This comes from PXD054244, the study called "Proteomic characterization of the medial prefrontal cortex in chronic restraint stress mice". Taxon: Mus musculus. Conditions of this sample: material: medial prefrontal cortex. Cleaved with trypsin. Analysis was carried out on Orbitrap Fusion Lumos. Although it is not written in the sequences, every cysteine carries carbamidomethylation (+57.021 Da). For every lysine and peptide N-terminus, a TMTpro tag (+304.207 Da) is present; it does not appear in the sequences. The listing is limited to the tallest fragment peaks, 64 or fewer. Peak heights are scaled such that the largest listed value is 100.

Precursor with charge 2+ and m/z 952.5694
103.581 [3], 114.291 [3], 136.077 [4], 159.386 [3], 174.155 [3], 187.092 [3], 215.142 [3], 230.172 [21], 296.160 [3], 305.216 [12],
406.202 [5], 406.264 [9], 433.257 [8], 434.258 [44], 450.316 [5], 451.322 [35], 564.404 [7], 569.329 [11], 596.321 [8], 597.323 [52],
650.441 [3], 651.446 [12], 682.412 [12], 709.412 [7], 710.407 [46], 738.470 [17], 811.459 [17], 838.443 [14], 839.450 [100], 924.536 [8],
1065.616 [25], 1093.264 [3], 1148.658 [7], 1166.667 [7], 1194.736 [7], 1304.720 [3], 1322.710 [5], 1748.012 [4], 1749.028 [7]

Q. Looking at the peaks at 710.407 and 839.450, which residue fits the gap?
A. The interval measures 129.043 and matches glutamate (E), residue mass 129.043.

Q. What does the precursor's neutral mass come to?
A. (m/z − 1.00728) × 2 = 1903.124 Da.

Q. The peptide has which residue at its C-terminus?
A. K (lysine).

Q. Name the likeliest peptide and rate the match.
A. EYIEIITSSIK
Chance of being right: 0.99

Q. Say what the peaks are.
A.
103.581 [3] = none, 114.291 [3] = none, 136.077 [4] = imm(Y), 159.386 [3] = none, 174.155 [3] = none, 187.092 [3] = none, 215.142 [3] = none, 230.172 [21] = none, 296.160 [3] = none, 305.216 [12] = whole tag,
406.202 [5] = internal YIE, 406.264 [9] = a1, 433.257 [8] = none, 434.258 [44] = b1, 450.316 [5] = none, 451.322 [35] = y1, 564.404 [7] = y2, 569.329 [11] = a2, 596.321 [8] = none, 597.323 [52] = b2,
650.441 [3] = none, 651.446 [12] = none, 682.412 [12] = a3, 709.412 [7] = none, 710.407 [46] = b3, 738.470 [17] = y4, 811.459 [17] = a4, 838.443 [14] = none, 839.450 [100] = b4, 924.536 [8] = none,
1065.616 [25] = b6, 1093.264 [3] = none, 1148.658 [7] = b7-H2O, 1166.667 [7] = b7, 1194.736 [7] = y8, 1304.720 [3] = none, 1322.710 [5] = b9-H2O, 1748.012 [4] = none, 1749.028 [7] = none

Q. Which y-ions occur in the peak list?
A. y1, y2, y4 and y8.

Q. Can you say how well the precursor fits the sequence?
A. The deviation from the calculated m/z of 952.5654 is +4.2 ppm.

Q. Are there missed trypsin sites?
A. Missed sites: 0.

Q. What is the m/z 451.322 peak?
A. The ion y1 accounts for m/z 451.322: the last residue (K), charge 1+.